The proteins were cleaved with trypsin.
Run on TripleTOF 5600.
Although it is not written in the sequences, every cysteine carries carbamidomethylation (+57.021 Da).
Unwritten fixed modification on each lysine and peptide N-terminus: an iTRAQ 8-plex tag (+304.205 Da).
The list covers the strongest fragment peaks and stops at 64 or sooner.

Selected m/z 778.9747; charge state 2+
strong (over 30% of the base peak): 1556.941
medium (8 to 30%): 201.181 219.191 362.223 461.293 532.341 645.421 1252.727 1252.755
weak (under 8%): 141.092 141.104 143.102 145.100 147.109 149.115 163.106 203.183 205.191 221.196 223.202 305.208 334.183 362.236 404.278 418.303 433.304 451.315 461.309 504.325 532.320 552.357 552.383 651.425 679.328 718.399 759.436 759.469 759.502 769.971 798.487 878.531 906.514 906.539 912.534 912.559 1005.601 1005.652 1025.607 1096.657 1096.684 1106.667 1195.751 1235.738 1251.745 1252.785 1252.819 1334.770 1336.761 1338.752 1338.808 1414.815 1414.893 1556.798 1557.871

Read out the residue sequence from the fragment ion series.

The 2+ precursor at m/z 778.9747 corresponds to a neutral mass of 1555.935 Da.

y ladder as read from the C-terminus, with water plus a proton (19.018) as the base:
y1 451.315: +432.297 = K(+304.21)
y2 552.357: +101.042 = T
y3 651.425: +99.068 = V
y4 798.487: +147.062 = F
y5 912.534: +114.047 = N
y7 1096.657: +184.123 = a gap consistent with A + L/I
The whole peptide (MH+) lies 460.29 above the last y ion, matching a gap consistent with G + V, after taking off the terminal +304.21

b series, read from the N-terminus, starting from a proton (1.007):
b1 362.236: +361.229 = G with the terminal +304.21
b2 461.309: +99.073 = V
b3 532.341: +71.032 = A
b4 645.421: +113.080 = L/I
b5 759.469: +114.048 = N
b6 906.539: +147.070 = F
b7 1005.601: +99.062 = V
b8 1106.667: +101.066 = T
Taking water and the last b ion from MH+ leaves 432.26 = K(+304.21)

Spectrum assigned to GVAINFVTK (calc. 1555.955 Da). Telling L from I takes more than these masses.

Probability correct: 0.99
Fragment assignments: {"532.341": "b3", "645.421": "b4", "362.236": "b1", "552.357": "y2", "461.309": "b2", "451.315": "y1", "759.469": "b5", "906.539": "b6", "433.304": "a2", "912.534": "y5", "1096.657": "y7", "1005.601": "b7", "651.425": "y3", "798.487": "y4", "769.971": "p-18^2", "1195.751": "y8", "1106.667": "b8"}